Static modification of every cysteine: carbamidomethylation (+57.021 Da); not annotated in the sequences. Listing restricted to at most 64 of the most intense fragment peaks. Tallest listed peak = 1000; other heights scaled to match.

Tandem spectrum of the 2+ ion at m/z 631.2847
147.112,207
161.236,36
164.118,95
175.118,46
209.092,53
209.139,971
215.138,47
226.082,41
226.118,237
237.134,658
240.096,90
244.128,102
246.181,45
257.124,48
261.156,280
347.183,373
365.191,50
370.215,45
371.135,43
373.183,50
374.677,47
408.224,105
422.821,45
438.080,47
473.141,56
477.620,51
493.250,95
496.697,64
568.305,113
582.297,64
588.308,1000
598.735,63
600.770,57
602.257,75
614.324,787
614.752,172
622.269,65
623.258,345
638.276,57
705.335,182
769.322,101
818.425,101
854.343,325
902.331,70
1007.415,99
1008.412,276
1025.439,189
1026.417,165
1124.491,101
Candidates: {"HVQQMDDFNK": "confident, 99%"}
Mods: none
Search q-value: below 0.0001
From protein: Uncharacterized protein (B9G79_11535, A0A1Z3N9L0)
Residues: 131-140
Residues the ladder does not order: none
Annotated peaks:
| m/z | ion |
|---|---|
| 147.112 | y1+ |
| 261.156 | y2+ |
| 408.224 | y3+ |
| 638.276 | y5+ |
| 769.322 | y6+ |
| 1025.439 | y8+ |
| 1124.491 | y9+ |
| 237.134 | b2+ |
| 365.191 | b3+ |
| 493.250 | b4+ |
| 854.343 | b7+ |
| 244.128 | y2-NH3+ |
| 1007.415 | y8-H2O+ |
| 1008.412 | y8-NH3+ |
| 347.183 | b3-H2O+ |
| 209.139 | a2+ |
| 257.124 | int(QQ) |

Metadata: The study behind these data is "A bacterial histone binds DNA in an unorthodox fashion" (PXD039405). Proteins were cut into peptides with trypsin. Fragmentation | HCD.